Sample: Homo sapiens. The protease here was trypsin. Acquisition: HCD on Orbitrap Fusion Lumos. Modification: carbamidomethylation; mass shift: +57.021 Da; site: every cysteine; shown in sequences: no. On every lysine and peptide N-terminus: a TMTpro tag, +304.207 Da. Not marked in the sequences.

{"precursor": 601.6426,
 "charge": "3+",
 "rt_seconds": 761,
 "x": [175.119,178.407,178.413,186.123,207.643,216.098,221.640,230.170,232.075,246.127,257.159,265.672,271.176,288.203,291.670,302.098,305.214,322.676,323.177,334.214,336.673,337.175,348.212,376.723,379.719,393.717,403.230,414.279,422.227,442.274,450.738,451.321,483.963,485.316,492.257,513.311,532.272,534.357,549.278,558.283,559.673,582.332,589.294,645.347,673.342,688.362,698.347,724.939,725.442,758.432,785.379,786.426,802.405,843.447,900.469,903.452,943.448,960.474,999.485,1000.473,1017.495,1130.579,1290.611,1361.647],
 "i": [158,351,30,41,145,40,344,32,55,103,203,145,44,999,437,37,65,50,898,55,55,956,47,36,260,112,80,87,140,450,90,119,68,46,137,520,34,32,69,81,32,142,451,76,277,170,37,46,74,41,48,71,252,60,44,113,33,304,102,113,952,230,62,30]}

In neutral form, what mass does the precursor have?
1801.906 Da = 3 × (m/z − 1.00728).

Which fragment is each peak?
{"y1": 175.119, "y2": 288.203, "y3": 403.230, "y4": 532.272, "y5": 589.294, "y6": 688.362, "y7": 802.405, "y8": 903.452, "y9": 960.474, "y10": 1017.495, "y11": 1130.579, "y12": 1290.611, "y13": 1361.647, "b1": 442.274, "b1^2": 221.640, "b2": 513.311, "b2^2": 257.159, "b3": 673.342, "b3^2": 337.175, "b4": 786.426, "b4^2": 393.717, "b5": 843.447, "b5^2": 422.227, "b6": 900.469, "b6^2": 450.738, "b8^2": 558.283, "y2-NH3": 271.176, "y7-NH3": 785.379, "y9-NH3": 943.448, "y10-H2O": 999.485, "y10-NH3": 1000.473, "b7-H2O^2": 492.257, "b8-H2O^2": 549.278, "a1": 414.279, "a2": 485.316, "a3": 645.347, "a4": 758.432, "internal TN": 216.098, "internal AC": 232.075, "internal GED": 302.098, "cleaved tag": 305.214}

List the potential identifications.
HACIGGTNVGEDIR
Reliability: firm, 99%
Other possibilities: none found

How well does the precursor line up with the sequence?
-0.3 ppm, based on a calculated m/z of 601.6428.